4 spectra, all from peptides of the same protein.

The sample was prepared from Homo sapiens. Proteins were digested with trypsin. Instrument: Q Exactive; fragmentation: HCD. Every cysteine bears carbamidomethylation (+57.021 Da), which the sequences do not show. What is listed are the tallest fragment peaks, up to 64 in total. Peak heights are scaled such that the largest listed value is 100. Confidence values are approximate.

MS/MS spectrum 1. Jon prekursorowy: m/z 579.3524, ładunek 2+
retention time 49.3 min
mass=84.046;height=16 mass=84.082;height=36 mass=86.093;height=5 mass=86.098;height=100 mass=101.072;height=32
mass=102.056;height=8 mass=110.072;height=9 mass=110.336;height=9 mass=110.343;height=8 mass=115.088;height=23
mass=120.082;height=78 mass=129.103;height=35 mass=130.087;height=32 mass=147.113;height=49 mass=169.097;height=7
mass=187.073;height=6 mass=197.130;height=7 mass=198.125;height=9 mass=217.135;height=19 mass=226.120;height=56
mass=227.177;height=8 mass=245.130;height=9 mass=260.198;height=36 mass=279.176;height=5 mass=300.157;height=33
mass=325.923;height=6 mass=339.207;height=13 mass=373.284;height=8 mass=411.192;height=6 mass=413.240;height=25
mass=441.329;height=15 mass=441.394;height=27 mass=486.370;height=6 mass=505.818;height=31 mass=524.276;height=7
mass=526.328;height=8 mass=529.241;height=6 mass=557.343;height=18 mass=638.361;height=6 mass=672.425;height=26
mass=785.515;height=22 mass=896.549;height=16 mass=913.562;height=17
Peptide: FPQIGELILK
Estimated probability: 99%
Runners-up: none
Peak assignments: 84.046 -> imm(E-H2O); 84.082 -> imm(K-NH3); 86.098 -> imm(L/I); 101.072 -> imm(Q); 102.056 -> imm(E); 120.082 -> imm(F); 129.103 -> y1-H2O; 130.087 -> y1-NH3; 147.113 -> y1; 187.073 -> int GE; 198.125 -> int PQ-CO; 217.135 -> a2; 226.120 -> int PQ; 227.177 -> int LI; 245.130 -> b2; 260.198 -> y2; 300.157 -> int IGE; 373.284 -> y3; 413.240 -> int IGEL; 486.370 -> y4; 505.818 -> y9 2+; 672.425 -> y6; 785.515 -> y7; 896.549 -> y8-NH3

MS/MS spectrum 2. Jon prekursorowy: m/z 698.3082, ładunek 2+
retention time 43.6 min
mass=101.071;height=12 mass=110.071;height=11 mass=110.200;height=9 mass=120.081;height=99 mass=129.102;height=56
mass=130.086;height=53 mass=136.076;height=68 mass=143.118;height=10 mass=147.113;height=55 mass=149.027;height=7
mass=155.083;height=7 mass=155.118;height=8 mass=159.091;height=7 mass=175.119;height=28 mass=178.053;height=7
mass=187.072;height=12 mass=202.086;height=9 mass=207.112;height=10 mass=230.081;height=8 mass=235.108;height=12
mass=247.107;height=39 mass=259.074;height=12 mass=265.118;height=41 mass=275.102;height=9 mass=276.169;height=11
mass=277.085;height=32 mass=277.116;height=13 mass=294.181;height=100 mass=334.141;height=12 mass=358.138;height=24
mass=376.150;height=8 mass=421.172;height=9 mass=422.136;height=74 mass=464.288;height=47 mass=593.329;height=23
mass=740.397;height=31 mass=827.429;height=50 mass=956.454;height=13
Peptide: EYM[Oxidation]ESFEGIFK
Estimated probability: 99%
Runners-up: none
Peak assignments: 120.081 -> imm(F); 129.102 -> y1-H2O; 130.086 -> y1-NH3; 136.076 -> imm(Y); 147.113 -> y1; 187.072 -> int EG; 207.112 -> int SF-CO; 235.108 -> int SF; 259.074 -> int M[Oxidation]E-H2O; 265.118 -> a2; 275.102 -> b2-H2O; 276.169 -> y2-H2O; 277.085 -> int M[Oxidation]E; 277.116 -> int FE; 294.181 -> y2; 334.141 -> int FEG; 376.150 -> b3-CH4SO; 421.172 -> int SFEG; 422.136 -> b3-H2O; 464.288 -> y4; 593.329 -> y5; 740.397 -> y6; 827.429 -> y7

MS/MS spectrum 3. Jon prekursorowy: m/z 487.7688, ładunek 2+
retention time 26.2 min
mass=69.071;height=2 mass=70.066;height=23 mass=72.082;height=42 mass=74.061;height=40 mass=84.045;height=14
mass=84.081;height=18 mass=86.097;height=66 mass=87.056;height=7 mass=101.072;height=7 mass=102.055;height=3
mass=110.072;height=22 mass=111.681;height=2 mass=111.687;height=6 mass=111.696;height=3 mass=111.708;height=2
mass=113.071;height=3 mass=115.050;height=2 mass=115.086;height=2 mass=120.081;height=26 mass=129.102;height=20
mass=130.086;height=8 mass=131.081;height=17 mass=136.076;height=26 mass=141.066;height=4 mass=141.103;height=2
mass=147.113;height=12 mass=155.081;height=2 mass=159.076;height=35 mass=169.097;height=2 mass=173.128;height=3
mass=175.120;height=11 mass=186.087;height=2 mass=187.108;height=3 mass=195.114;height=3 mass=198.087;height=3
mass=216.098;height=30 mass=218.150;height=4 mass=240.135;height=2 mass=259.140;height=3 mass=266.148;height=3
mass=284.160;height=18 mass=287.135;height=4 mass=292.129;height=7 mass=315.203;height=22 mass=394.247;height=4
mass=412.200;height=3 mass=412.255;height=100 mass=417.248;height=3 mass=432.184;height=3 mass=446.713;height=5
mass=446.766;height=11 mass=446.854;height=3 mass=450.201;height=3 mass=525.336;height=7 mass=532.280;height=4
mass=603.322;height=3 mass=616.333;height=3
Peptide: TGGAYIPPAK
Estimated probability: 99%
Runners-up: none
Peak assignments: 70.066 -> imm(P); 74.061 -> a1; 84.081 -> imm(K-NH3); 86.097 -> imm(L/I); 87.056 -> int GG-CO; 115.050 -> int GG; 129.102 -> y1-H2O; 130.086 -> y1-NH3; 131.081 -> a2; 136.076 -> imm(Y); 141.066 -> b2-H2O; 141.103 -> int PA-CO; 147.113 -> y1; 159.076 -> b2; 169.097 -> int PA; 186.087 -> int GGA; 195.114 -> int PP; 198.087 -> b3-H2O; 216.098 -> b3; 218.150 -> y2; 259.140 -> a4; 266.148 -> int PPA; 287.135 -> b4; 292.129 -> int GAY; 315.203 -> y3; 394.247 -> y4-H2O; 412.255 -> y4; 432.184 -> b5-H2O; 450.201 -> b5; 525.336 -> y5

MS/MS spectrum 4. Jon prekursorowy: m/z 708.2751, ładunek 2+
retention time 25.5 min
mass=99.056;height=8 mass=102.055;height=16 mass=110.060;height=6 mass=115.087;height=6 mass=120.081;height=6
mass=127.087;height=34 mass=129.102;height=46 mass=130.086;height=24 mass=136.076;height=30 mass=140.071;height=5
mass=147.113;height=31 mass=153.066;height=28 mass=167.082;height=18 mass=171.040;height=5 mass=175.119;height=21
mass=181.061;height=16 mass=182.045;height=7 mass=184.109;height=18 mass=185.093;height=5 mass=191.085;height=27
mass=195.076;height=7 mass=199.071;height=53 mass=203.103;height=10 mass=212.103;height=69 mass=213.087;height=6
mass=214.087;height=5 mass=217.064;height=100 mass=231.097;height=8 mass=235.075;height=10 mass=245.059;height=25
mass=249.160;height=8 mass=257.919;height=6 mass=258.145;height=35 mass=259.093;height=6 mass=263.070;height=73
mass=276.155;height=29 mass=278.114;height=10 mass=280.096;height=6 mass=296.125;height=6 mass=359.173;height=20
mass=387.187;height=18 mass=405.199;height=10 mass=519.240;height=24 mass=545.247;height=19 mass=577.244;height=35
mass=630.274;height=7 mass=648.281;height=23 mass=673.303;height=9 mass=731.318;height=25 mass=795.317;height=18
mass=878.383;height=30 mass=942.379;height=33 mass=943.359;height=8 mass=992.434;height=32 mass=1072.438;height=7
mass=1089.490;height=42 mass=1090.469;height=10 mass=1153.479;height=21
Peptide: M[Oxidation]DPNFM[Oxidation]ENEEK
Estimated probability: 99%
Runners-up: none
Peak assignments: 102.055 -> imm(E); 120.081 -> imm(F); 129.102 -> y1-H2O; 130.086 -> y1-NH3; 147.113 -> y1; 199.071 -> b2-CH4SO; 235.075 -> a2; 245.059 -> b2-H2O; 258.145 -> y2-H2O; 263.070 -> b2; 276.155 -> y2; 296.125 -> b3-CH4SO; 359.173 -> int PNF; 387.187 -> y3-H2O; 405.199 -> y3; 519.240 -> y4; 545.247 -> y9-CH4SO 2+; 577.244 -> y9 2+; 630.274 -> y5-H2O; 648.281 -> y5; 731.318 -> y6-CH4SO; 795.317 -> y6; 878.383 -> y7-CH4SO; 942.379 -> y7; 992.434 -> y8-CH4SO; 1153.479 -> y9

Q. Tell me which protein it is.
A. Pre-mRNA-splicing factor CWC22 homolog (CWC22, Q9HCG8).

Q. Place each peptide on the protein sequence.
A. TGGAYIPPAK (129-138), FPQIGELILK (226-235), MDPNFMENEEK (387-397), EYMESFEGIFK (520-530).

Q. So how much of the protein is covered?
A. Covered: 42 of 908 residues = 5%.